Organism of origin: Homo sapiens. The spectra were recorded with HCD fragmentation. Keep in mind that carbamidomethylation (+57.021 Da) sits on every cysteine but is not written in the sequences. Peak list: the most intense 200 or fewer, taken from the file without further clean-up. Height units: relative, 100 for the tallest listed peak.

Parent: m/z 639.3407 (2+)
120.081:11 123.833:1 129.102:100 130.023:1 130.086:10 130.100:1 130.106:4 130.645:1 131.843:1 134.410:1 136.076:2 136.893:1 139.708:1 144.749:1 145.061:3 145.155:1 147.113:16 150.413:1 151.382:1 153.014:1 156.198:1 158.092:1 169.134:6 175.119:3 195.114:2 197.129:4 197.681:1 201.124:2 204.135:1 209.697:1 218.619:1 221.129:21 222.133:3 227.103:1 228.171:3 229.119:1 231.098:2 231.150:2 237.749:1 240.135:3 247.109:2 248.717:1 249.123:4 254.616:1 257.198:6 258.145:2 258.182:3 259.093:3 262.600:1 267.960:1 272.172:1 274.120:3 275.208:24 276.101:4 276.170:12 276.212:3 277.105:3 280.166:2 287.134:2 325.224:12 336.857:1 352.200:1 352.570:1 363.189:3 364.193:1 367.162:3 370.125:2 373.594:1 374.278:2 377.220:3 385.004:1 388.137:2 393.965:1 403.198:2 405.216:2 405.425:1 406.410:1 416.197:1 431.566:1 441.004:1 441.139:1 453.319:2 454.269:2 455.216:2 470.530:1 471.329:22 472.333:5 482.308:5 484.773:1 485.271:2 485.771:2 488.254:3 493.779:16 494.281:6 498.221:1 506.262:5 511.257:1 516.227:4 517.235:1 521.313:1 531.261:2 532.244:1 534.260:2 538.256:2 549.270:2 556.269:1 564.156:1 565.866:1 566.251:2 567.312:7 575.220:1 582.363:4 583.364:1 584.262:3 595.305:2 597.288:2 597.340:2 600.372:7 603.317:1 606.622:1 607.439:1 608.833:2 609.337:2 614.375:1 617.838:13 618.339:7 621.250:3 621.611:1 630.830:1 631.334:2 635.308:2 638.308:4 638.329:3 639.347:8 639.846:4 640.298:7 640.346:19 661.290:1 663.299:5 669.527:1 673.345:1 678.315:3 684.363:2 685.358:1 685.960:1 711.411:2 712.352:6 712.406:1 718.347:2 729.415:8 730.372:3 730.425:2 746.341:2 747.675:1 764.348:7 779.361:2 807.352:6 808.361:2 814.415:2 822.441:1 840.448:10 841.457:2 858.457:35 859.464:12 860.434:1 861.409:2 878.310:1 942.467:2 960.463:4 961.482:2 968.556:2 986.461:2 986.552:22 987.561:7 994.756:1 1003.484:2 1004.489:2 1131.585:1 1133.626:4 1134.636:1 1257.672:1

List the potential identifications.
{"[Carbamyl]-TFKEEEPVKK": 0.99}

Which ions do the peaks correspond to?
imm. F at 120.081; y1-H2O at 129.102; y1-NH3 at 130.086; b1 at 145.061; y1 at 147.113; PV-CO internal at 169.134; PV internal at 197.129; EP internal at 227.103; VK internal at 228.171; EE-CO internal at 231.098; KE-H2O internal at 240.135; y2-H2O at 257.198; KE internal at 258.145; y2-NH3 at 258.182; EE internal at 259.093; b2-H2O at 274.120; y2 at 275.208; FK internal at 276.170; y2 isotope at 276.212; PVK internal at 325.224; EEE-H2O internal at 370.125; y3 at 374.278; EEE internal at 388.137; b3-NH3 at 403.198; FKE internal at 405.216; y4-H2O at 453.319; EPVK internal at 454.269; EEPV internal at 455.216; y4 at 471.329; y4 isotope at 472.333; y8-H2O 2+ at 484.773; y8-NH3 2+ at 485.271; y8-NH3 2+ isotope at 485.771; y8 2+ at 493.779; y8 2+ isotope at 494.281; KEEE internal at 516.227; KEEE internal isotope at 517.235; b4-H2O at 531.261; b4-NH3 at 532.244; FKEE internal at 534.260; b4 at 549.270; y9 2+ at 567.312; y5-H2O at 582.363; y5-H2O isotope at 583.364; y5 at 600.372; parent-NH3 2+ at 630.830; b5-NH3 at 661.290; b5 at 678.315; y6-H2O at 711.411; y6 at 729.415; y6 isotope at 730.425; a6 at 779.361; b6 at 807.352; b6 isotope at 808.361; y7-H2O at 840.448; y7-H2O isotope at 841.457; y7 at 858.457; y7 isotope at 859.464; y8 at 986.552; y8 isotope at 987.561; b8 at 1003.484; b8 isotope at 1004.489; y9 at 1133.626; y9 isotope at 1134.636

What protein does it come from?
Heterogeneous nuclear ribonucleoprotein D0 (HNRNPD, Q14103), residues 229 to 238; the same sequence is also encoded elsewhere (other genes: 1).

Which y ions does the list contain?
y1, y2, y3, y4, y5, y6, y7, y8 and y9.